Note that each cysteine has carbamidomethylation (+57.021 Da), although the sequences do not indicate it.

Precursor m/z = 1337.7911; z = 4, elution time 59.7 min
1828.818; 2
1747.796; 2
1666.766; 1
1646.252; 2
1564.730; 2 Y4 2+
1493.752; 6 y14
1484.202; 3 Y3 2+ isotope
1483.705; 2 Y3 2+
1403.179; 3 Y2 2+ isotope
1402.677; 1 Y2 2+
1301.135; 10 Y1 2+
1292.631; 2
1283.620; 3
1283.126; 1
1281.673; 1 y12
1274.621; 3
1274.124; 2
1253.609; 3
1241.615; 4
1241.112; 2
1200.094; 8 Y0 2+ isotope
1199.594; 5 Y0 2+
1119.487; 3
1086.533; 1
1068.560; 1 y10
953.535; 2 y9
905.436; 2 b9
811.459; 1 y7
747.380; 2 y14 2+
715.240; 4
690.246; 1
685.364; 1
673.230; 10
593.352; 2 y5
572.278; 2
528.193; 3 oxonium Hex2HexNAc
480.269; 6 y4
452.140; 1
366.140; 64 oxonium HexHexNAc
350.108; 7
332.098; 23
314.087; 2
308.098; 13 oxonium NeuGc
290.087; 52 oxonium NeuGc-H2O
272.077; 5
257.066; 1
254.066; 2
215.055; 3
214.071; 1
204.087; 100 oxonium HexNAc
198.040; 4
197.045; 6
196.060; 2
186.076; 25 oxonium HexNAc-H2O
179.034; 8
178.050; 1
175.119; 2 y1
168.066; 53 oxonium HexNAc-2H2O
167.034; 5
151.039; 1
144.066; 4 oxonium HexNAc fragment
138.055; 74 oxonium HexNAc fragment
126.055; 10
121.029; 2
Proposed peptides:
#1 NISEGFSGIPDNVDAAFALPAHR with an N-glycan of about 2950 Da, composition not settled	90%

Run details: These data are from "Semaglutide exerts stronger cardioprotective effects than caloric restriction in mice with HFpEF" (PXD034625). Derived from Mus musculus. The sample: material: blood plasma. Digest: trypsin. Note that fragmentation was by HCD.